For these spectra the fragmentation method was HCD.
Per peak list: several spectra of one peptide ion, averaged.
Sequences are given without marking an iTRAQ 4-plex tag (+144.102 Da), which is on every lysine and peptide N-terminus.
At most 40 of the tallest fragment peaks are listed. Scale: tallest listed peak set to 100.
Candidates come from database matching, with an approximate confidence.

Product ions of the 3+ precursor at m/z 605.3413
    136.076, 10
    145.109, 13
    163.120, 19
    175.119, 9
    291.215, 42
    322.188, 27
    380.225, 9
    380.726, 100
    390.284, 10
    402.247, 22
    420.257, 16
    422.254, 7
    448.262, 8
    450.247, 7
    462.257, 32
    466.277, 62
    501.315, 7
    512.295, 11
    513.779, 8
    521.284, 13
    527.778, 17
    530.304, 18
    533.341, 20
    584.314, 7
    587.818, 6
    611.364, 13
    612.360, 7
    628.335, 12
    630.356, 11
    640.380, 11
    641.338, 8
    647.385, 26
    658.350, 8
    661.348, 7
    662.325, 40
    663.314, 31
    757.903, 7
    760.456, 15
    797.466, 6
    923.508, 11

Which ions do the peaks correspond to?
Imm-Y 136.076, tag ion 145.109, y1 291.215, b4(2+) 380.726, y2-18 402.247, y2 420.257, b5(2+) 462.257, int. KID 501.315, b6(2+) 527.778, y3 533.341, b7(2+) 584.314, y4-17 630.356, b8(2+) 641.338, y4 647.385, b5 923.508

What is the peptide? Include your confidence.
DKIDYMLNLEK
Chance of being right: 99%

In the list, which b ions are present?
b4, b5, b6, b7 and b8.

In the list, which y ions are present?
y1, y2, y3 and y4.

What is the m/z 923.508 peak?
m/z: 923.508 | Ion: b5 | Description: the first 5 residues (DKIDY), charge 1+